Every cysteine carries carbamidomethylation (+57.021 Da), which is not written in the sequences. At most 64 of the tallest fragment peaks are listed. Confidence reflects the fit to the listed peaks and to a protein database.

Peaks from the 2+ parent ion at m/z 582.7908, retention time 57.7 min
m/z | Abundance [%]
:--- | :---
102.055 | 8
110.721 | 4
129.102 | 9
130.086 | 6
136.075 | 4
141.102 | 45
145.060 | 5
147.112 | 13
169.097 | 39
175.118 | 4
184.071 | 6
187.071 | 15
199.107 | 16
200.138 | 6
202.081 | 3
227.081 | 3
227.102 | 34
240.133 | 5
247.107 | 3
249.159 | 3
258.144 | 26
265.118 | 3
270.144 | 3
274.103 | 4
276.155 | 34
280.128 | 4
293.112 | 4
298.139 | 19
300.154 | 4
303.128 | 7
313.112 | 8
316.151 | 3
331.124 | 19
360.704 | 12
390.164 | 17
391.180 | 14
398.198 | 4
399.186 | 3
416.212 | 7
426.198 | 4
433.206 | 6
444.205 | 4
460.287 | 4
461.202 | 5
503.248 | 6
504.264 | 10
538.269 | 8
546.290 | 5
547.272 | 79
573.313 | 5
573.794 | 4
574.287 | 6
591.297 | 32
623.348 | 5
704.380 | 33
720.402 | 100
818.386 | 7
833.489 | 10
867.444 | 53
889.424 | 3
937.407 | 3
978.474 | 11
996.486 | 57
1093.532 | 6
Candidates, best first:
#1 APEYLSLDEK | 99%
PTMs: none; Molecular formula: C52H81N11O19; Theoretical neutral mass: 1163.5710 Da; Precursor error: -3.4 ppm; Bond coverage: 9 of 9; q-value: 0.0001; Residues the ladder does not order: none
Annotation: 147.112 is y1, 276.155 is y2, 391.180 is y3, 504.264 is y4, 591.297 is y5, 704.380 is y6, 867.444 is y7, 996.486 is y8, 1093.532 is y9, 547.272 is y9 2+, 169.097 is b2, 298.139 is b3, 461.202 is b4, 574.287 is b5, 889.424 is b8, 129.102 is y1-H2O, 130.086 is y1-NH3, 258.144 is y2-H2O, 978.474 is y8-H2O, 538.269 is y9-H2O 2+, 280.128 is b3-H2O, 141.102 is a2, 270.144 is a3, 433.206 is a4, 546.290 is a5, 199.107 is PE-CO internal, 227.102 is PE internal, 265.118 is EY-CO internal, 293.112 is EY internal, 316.151 is SLD internal, 390.164 is PEY internal, 503.248 is PEYL internal, 102.055 is Imm-E, 136.075 is Imm-Y
Probable second peptide in the scan: GSGEIPYSVVR [z=2] - 145.060 is b2, 175.118 is y1, 202.081 is b3, 331.124 is b4, 444.205 is b5, 460.287 is y4, 623.348 is y5, 720.402 is y6, 833.489 is y7

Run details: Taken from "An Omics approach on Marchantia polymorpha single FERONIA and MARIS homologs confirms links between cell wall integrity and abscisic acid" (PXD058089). Sampled organism(s): Marchantia polymorpha. The sample was digested using trypsin. Fragmentation was carried out by HCD, with Q Exactive Plus as the instrument.